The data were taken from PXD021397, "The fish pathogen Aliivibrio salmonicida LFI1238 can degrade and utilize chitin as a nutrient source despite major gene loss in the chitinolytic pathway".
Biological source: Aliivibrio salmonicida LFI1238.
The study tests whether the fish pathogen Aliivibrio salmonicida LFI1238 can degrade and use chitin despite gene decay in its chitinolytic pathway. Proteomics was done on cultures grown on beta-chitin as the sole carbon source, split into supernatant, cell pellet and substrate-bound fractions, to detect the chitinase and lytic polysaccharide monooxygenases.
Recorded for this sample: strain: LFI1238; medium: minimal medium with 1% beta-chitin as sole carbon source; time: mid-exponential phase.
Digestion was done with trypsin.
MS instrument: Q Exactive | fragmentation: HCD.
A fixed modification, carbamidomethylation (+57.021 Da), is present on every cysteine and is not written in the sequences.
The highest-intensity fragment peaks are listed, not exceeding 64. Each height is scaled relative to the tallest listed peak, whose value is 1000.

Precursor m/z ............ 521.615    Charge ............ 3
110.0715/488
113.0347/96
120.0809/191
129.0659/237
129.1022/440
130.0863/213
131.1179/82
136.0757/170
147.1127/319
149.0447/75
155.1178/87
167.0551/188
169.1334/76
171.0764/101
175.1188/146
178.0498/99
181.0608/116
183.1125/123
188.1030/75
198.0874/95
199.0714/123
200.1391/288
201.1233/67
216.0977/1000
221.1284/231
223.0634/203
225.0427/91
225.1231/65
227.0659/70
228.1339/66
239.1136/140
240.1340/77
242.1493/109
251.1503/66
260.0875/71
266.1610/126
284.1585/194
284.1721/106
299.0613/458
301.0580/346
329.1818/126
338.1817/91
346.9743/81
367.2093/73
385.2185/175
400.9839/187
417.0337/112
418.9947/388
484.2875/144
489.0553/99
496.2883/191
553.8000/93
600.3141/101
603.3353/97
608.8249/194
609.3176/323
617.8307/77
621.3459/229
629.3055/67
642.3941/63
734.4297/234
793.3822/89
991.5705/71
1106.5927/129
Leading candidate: TNIQDGSILHVTHK 0.99
PTMs: none
Explained intensity: 57%
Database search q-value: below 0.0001
Protein match: Transferase (VSAL_I0085, B6EP31)
Position in protein: 58-71
Organism: Aliivibrio salmonicida
Measured neutral mass: 1561.823 Da
Residues the ladder does not order: T1-N2, G6-I8
Fragment matches: b2 216.10 | H immonium 110.07 | y1-H2O 129.10 | y11-NH3(2+) 609.32 | y1 147.11 | internal NI-CO 200.14 | y6 734.43 | y5 621.35 | y1-NH3 130.09 | y11-H2O(2+) 608.82 | y9(2+) 496.29 | y3 385.22 | y4 484.29 | internal TH 239.11 | y10 1106.59 | y2-H2O 266.16 | b3 329.18 | b2-NH3 199.07 | internal SI-H2O 183.11 | internal IQ 242.15 | y2 284.17 | y5-H2O 603.34 | b2-H2O 198.09 | y10(2+) 553.80 | internal HVT 338.18 | y11(2+) 617.83 | a2 188.10 | y3-H2O 367.21 | y9 991.57 | internal DGS 260.09 | internal SI 201.12 | internal NI 228.13 | internal LH 251.15